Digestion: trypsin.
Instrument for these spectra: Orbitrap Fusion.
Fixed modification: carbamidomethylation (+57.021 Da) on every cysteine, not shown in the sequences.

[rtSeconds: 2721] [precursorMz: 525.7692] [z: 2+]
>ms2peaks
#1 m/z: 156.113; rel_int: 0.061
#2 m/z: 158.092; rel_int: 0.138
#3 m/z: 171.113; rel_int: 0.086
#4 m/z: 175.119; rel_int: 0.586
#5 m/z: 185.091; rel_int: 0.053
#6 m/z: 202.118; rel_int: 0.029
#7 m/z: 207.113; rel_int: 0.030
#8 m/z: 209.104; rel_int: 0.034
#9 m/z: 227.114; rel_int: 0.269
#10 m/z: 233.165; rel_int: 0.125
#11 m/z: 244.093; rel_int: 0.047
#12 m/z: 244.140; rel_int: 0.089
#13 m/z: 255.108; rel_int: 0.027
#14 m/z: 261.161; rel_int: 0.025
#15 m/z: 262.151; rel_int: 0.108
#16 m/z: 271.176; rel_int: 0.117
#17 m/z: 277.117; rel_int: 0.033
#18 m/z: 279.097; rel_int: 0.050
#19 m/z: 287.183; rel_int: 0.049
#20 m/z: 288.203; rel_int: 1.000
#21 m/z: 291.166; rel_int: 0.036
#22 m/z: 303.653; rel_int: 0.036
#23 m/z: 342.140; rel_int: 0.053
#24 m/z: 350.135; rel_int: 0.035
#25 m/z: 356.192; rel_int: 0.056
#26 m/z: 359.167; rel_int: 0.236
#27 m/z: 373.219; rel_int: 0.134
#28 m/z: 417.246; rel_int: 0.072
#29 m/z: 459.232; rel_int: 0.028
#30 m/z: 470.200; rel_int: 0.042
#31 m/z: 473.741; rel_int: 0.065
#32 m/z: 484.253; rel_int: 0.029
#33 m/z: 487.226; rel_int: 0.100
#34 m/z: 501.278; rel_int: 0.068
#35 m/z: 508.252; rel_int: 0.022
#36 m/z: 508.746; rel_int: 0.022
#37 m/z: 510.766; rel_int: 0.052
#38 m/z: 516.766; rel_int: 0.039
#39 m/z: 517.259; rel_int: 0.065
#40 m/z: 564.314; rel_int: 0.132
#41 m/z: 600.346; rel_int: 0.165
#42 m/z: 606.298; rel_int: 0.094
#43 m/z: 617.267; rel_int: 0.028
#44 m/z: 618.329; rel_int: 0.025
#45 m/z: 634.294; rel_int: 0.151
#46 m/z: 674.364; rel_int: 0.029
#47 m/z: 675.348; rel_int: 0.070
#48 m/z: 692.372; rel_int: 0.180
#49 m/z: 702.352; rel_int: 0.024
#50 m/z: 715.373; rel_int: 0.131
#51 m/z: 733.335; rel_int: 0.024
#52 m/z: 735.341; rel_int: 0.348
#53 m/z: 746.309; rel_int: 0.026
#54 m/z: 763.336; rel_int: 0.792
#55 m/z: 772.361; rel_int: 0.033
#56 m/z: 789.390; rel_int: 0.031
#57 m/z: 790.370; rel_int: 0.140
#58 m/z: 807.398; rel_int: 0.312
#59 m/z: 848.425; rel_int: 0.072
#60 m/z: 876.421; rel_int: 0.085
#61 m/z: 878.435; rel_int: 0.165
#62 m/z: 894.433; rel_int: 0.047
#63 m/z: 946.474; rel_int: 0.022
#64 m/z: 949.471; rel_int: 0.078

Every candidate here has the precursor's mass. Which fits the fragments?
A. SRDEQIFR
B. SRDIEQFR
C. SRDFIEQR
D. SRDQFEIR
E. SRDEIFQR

Choose D, SRDQFEIR.

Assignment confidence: secure
Assigned peaks:
158.09 → y1-NH3
175.12 → y1
227.11 → b2-NH3
244.09 → int(DQ)
244.14 → b2
271.18 → y2-NH3
277.12 → int(FE)
288.20 → y2
342.14 → b3-NH3
359.17 → b3
417.25 → y3
459.23 → a4
470.20 → b4-NH3
473.74 → y7-NH3^2+
487.23 → b4
516.77 → prec-H2O^2+
517.26 → prec-NH3^2+
564.31 → y4
606.30 → a5
617.27 → b5-NH3
634.29 → b5
674.36 → y5-H2O
675.35 → y5-NH3
692.37 → y5
735.34 → a6
746.31 → b6-NH3
763.34 → b6
789.39 → y6-H2O
790.37 → y6-NH3
807.40 → y6
848.43 → a7
876.42 → b7
946.47 → y7-NH3
Further peaks fit a co-eluting peptide: VAYDVQPTR/2 at m/z 524.77, with b2 171.11, y3 373.22, y4 501.28, y5 600.35, y6 715.37, y7 878.44, y8 949.47